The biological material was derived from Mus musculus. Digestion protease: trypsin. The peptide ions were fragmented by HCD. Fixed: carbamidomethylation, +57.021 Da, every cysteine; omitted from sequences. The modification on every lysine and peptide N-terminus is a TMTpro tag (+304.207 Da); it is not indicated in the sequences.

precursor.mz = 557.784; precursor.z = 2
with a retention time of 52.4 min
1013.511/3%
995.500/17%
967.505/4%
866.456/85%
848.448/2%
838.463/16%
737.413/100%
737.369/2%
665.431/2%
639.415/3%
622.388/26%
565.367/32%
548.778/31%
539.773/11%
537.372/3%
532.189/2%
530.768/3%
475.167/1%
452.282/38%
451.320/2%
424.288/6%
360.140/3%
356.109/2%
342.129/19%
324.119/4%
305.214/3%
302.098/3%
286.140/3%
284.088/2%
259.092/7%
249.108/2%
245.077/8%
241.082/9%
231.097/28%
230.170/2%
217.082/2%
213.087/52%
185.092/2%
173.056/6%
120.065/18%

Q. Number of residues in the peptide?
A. 7 residues long.

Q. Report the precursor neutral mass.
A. Multiplying (m/z − 1.00728) by 2 gives a neutral mass of 1113.553 Da.

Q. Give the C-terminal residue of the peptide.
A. T = threonine.

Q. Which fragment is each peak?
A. 737.413 b4, 866.456 b5, 452.282 b1, 565.367 b2, 548.778 precursor-H2O++, 231.097 y2-H2O, 622.388 b3, 120.065 y1, 995.500 b6, 838.463 a5, 241.082 int(EE-H2O), 245.077 int(DE), 259.092 int(EE), 424.288 a1, 173.056 int(GD), 967.505 a6, 286.140 int(LGD), 305.214 tag ion, 360.140 y3-H2O, 302.098 int(GDE), 537.372 a2, 532.189 y5-H2O, 249.108 y2, 217.082 int(DE-CO), 284.088 int(GDE-H2O), 848.448 b5-H2O, 475.167 y4-H2O

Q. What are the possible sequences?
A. FLGDEET (99%)

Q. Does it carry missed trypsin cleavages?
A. Missed sites: 0.

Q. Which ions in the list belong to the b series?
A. b1, b2, b3, b4, b5 and b6.

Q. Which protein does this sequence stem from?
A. Phosphoglycerate mutase 2 (Pgam2, O70250), residues 232 to 238; number of other genes with the same peptide: 1.